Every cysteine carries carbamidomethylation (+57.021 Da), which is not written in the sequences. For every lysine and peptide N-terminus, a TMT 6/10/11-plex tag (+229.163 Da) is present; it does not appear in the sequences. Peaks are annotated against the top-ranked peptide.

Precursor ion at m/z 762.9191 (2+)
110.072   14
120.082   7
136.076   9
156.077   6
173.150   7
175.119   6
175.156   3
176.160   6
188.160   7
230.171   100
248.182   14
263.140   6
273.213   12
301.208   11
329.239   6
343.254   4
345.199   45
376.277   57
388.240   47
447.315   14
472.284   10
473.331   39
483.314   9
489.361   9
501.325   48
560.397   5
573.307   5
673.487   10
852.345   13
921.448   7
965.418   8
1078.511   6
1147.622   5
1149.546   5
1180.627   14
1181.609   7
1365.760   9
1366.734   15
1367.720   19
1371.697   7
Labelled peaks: 230.17 cleaved tag, 345.20 b1+, 376.28 y1+, 447.32 y2+, 560.40 y3+, 673.49 y4+, 852.35 b5+, 965.42 b6+, 1078.51 b7+, 1149.55 b8+, 1180.63 y8+
Ranking:
  N(+0.98)CMTDLLAK - 90%
Modified residues: deamidation on N1
Molecular formula: C59[13C]8H115N13[15N]2O20S2
Precursor mass error: +9.4 ppm
Backbone bonds with an ion: 5 of 8
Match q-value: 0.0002
Precursor neutral mass: 1523.824 Da

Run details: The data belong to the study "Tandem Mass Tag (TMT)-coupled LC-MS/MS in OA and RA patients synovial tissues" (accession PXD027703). Material from Homo sapiens was analysed. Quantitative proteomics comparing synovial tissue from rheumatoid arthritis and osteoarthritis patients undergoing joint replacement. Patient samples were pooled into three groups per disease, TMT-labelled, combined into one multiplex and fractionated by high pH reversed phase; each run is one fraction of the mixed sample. Experimental condition: run type: fraction series; material: synovial tissue; mixed groups: rheumatoid arthritis pools and osteoarthritis pools; extract: high pH reversed-phase peptide fraction. Enzyme used for proteolysis: trypsin. The peptide ions were fragmented by HCD; the mass spectrometer was Q Exactive.